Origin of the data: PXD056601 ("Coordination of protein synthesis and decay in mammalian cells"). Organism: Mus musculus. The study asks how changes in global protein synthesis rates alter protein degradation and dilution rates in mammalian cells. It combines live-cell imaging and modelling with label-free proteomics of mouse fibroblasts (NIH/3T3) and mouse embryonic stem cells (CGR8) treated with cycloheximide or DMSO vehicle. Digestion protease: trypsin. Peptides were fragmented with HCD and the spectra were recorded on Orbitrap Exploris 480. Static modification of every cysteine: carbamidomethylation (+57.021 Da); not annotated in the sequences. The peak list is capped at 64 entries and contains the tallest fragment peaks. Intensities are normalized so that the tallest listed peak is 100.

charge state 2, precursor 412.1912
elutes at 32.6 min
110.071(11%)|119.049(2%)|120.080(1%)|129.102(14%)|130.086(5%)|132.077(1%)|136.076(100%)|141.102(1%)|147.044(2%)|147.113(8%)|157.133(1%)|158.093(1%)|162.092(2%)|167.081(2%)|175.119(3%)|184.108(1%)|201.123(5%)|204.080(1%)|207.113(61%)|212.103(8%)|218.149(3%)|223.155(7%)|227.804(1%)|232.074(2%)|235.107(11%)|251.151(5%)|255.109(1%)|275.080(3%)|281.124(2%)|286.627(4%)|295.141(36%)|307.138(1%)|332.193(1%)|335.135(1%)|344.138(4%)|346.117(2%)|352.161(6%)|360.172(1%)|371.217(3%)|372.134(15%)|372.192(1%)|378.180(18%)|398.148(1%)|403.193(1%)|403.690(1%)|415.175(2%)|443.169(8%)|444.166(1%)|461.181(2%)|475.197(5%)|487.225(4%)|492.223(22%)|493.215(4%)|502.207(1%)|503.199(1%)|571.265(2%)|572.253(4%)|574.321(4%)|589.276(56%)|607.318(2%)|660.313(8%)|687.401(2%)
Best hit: YAPNCAK
Estimated confidence: 99%
Alternatives: none found
Mods: only the fixed ones | Formula: C35H54N10O11S | Calculated monoisotopic mass: 822.3694 Da | Precursor error: -1.9 ppm | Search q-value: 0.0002 | Precursor neutral mass: 822.368 Da | Stretches of unproven order: none
Fragment ions: 129.102 [y1-H2O], 130.086 [y1-NH3], 136.076 [immonium Y], 147.113 [y1], 184.108 [int PN-CO], 201.123 [y2-NH3], 204.080 [int CA-CO], 207.113 [a2], 212.103 [int PN], 218.149 [y2], 232.074 [int CA], 235.107 [b2], 275.080 [int NC], 286.627 [y5-NH3++], 295.141 [y5++], 346.117 [int NCA], 360.172 [y3-H2O], 372.134 [int PNC], 378.180 [y3], 443.169 [int APNC], 475.197 [y4-NH3], 492.223 [y4], 572.253 [y5-NH3], 589.276 [y5], 660.313 [y6]